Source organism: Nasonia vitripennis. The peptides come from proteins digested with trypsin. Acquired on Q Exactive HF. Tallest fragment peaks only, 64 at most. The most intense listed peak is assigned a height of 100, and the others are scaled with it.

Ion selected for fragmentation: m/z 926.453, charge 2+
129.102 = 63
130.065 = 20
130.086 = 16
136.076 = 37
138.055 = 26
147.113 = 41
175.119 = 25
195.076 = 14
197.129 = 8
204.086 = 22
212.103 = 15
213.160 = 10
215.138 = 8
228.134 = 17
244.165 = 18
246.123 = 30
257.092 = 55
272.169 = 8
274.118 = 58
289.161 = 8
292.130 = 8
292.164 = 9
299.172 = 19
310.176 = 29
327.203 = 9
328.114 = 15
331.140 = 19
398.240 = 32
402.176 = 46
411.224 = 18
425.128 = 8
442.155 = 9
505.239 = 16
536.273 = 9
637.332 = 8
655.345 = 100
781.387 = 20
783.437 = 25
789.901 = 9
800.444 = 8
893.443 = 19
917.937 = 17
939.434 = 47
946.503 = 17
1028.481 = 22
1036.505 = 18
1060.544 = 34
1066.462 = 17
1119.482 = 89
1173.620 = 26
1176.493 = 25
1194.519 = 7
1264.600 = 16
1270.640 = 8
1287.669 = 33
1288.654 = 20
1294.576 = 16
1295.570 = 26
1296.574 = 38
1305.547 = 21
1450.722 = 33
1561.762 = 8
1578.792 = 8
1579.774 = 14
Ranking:
1) AW[+15.9949]QYNLNYKPFTYK, likely
Neutral mass: 1850.891 Da
Peak identities: y1-18 129.10, y1-17 130.09, Imm-Y 136.08, y1 147.11, int. NL 228.13, a2 246.12, b2 274.12, int. QY 292.13, y2-18 292.16, y2 310.18, int. W[+15.9949]Q 331.14, b3 402.18, y3 411.22, int. YNLN 505.24, y5-18 637.33, y5 655.35, y12-17^2 781.39, y6 783.44, y12^2 789.90, precursor-17^2 917.94, y7 946.50, y8 1060.54, y9 1173.62, y10-17 1270.64, y10 1287.67, y11 1450.72, y12-17 1561.76, y12 1578.79